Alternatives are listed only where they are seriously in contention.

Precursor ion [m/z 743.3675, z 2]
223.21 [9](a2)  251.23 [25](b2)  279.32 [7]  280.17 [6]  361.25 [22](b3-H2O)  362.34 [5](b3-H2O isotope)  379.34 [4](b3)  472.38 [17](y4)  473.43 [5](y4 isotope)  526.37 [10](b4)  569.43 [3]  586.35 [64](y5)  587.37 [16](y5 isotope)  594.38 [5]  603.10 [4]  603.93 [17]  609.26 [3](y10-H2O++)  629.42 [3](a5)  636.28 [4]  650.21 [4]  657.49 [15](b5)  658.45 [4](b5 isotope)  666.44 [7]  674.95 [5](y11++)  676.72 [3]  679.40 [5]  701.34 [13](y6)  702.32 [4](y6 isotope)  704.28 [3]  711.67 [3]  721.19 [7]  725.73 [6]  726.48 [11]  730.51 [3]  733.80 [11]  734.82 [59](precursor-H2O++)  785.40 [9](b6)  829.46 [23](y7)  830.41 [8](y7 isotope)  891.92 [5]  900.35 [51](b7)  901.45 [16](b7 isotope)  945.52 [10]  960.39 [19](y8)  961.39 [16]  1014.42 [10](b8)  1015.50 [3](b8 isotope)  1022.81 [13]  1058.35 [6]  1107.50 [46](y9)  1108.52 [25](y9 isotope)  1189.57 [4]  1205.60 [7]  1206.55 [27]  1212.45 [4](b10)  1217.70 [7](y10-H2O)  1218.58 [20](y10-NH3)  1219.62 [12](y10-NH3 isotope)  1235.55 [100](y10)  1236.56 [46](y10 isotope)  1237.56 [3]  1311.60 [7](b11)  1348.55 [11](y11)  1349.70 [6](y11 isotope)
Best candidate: HIQFMQDNPTVR, 0.99
Modifications: none; Formula: C64H100N20O19S; Matched intensity: 78%; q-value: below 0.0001; Observed mass: 1484.720 Da; Order not fixed by the main ion series: P9-T10

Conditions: The study's record names Bathymodiolus thermophilus and Bathymodiolus azoricus. Sample details: material: gill tissue. Digestion of the proteins employed trypsin. The fragment scans are low resolution (about ±0.5 m/z).